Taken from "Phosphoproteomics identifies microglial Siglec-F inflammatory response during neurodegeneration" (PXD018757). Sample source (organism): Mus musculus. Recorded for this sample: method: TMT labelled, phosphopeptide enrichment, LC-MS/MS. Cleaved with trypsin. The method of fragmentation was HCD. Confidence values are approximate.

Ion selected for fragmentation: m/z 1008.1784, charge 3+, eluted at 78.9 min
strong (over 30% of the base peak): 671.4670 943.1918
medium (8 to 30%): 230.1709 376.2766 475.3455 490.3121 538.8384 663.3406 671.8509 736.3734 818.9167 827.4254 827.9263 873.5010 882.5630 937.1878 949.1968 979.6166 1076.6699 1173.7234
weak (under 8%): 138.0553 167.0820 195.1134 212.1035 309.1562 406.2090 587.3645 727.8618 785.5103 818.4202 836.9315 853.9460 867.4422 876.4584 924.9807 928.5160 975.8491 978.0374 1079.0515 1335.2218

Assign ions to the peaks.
[(376.2766, "y1"), (475.3455, "y2"), (671.4670, "y4"), (785.5103, "y5"), (882.5630, "y6"), (979.6166, "y7"), (490.3121, "y7^2+"), (1076.6699, "y8"), (538.8384, "y8^2+"), (1173.7234, "y9"), (587.3645, "y9^2+"), (873.5010, "b6"), (671.8509, "b10-98^2+"), (736.3734, "b11-98^2+"), (309.1562, "int(PPN)"), (406.2090, "int(PPPN)"), (230.1709, "tag ion")]

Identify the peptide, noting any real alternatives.
[TMT6plex]-TGIRTDS[Phospho]REDEIS[Phospho]PPPPNPVVK[TMT6plex]
Estimated confidence: strong, 90%
Alternative assignments: [TMT6plex]-T[Phospho]GIRTDSREDEIS[Phospho]PPPPNPVVK[TMT6plex] (very weak, 5%)

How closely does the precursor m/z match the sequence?
The theoretical m/z is 1008.1733, which gives an error of +5.1 ppm.

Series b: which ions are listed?
b6.

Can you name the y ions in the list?
y1, y2, y4, y5, y6, y7, y8 and y9.